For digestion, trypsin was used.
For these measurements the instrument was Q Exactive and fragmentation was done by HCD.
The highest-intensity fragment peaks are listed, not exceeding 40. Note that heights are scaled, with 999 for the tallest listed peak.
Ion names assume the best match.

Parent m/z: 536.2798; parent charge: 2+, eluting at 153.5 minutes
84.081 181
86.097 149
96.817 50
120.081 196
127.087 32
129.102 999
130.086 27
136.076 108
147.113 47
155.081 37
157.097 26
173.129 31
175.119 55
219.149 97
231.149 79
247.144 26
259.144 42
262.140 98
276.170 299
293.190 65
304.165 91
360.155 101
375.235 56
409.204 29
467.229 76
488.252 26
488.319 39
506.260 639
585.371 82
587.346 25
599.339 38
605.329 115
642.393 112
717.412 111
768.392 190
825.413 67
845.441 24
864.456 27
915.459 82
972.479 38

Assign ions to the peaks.
a1 = 129.10 | y4 = 506.26 | a2 = 276.17 | Imm-F = 120.08 | y6 = 768.39 | Imm-K-NH3 = 84.08 | y5 = 605.33 | Imm-Y = 136.08 | int PFD = 360.16 | y2 = 262.14 | b2 = 304.17 | y7 = 915.46 | b3 = 467.23 | y1 = 147.11 | y3 = 409.20 | y1-NH3 = 130.09 | y4-H2O = 488.25 | b1 = 157.10

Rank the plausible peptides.
[Carbamidomethyl]-VFYVPFDK [high]

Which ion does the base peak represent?
The peak at m/z 129.102 belongs to a1, i.e. the first residue (V), charge 1+, minus CO.

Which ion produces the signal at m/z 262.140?
m/z 262.140 is identified as y2, representing the last 2 residues (DK), charge 1+.

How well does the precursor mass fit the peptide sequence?
We calculate m/z 536.2791, so the error is +1.3 ppm.